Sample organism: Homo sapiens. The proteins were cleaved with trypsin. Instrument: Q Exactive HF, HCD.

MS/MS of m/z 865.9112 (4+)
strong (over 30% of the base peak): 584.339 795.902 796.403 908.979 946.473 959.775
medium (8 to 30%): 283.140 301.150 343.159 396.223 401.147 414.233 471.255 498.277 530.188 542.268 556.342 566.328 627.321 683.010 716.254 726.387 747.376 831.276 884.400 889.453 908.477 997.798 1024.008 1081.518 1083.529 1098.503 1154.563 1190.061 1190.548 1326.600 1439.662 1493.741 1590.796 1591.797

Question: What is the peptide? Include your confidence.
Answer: {"AVGDKLPEC[Propionamide]EADDGC[Propionamide]PKPPEIAHGYVEHSVR": "99%"}

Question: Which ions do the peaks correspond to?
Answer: {"internal-GDK": 301.150, "b4": 343.159, "internal-PEC[Propionamide]": 401.147, "internal-GDKL": 414.233, "b5": 471.255, "y4": 498.277, "internal-PEC[Propionamide]E": 530.188, "y9++": 542.268, "a6": 556.342, "b6-H2O": 566.328, "b6": 584.339, "y5": 627.321, "y18+++": 683.010, "internal-PEC[Propionamide]EAD": 716.254, "y6": 726.387, "y13++": 747.376, "y14++": 795.902, "y14++ isotope": 796.403, "y23+++": 884.400, "y7": 889.453, "y16++": 908.477, "y16++ isotope": 908.979, "y8": 946.473, "y25+++": 959.775, "y18++": 1024.008, "y19++": 1081.518, "y9": 1083.529, "y10": 1154.563, "y13": 1493.741, "y14": 1590.796, "y14 isotope": 1591.797}

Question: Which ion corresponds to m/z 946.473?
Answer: The peak at m/z 946.473 comes from y8, that is, the last 8 residues (GYVEHSVR), charge 1+.

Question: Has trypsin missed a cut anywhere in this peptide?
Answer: 1 missed: after K5.

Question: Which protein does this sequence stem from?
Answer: Haptoglobin (HP, P00738), residues 78 to 108.